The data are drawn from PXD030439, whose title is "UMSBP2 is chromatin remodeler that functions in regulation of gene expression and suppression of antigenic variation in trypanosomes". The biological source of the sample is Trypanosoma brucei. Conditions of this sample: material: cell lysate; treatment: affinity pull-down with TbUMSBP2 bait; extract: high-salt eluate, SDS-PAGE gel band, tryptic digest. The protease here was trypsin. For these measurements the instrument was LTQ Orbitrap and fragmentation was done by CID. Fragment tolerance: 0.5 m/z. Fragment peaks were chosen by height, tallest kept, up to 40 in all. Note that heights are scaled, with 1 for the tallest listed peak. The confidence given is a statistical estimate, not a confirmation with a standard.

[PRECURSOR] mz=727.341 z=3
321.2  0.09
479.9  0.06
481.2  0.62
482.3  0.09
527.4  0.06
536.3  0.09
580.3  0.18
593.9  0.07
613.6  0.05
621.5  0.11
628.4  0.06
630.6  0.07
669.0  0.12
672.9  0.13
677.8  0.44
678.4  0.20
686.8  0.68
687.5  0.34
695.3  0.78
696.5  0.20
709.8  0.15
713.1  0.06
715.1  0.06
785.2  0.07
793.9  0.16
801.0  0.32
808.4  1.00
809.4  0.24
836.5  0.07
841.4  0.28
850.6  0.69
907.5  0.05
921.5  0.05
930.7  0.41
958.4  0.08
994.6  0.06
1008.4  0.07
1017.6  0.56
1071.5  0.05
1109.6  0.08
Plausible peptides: {"GHYTEGAELIDSVLDVC[Carbamidomethyl]C[Propionamide]K": "highly likely, 90%"}
Elemental formula: C92H146N24O33S2; Monoisotopic mass: 2178.9926 Da; Matched intensity: 81%; Backbone bonds with an ion: 10 of 18; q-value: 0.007; Protein: Tubulin beta chain (TB927.1.2330, Q4GYY6); Species: Trypanosoma brucei; Neutral mass: 2179.001 Da; Order not shown by the fragments: G1-L9
Fragment annotation:
y2: 321.2
y3: 481.2
y4: 580.3
y5: 695.3
y6: 808.4
y7: 907.5
y8: 994.6
y9: 1109.6
b9: 958.4
b9++: 479.9
b10: 1071.5
b10++: 536.3
b11++: 593.9
b13++: 686.8
b15++: 801.0
b16++: 850.6
b17++: 930.7
b18++: 1017.6
b10-H2O++: 527.4
b13-H2O++: 677.8
b16-H2O++: 841.4
b17-H2O++: 921.5
b18-H2O++: 1008.4
y3 isotope: 482.3
y5 isotope: 696.5
y6 isotope: 809.4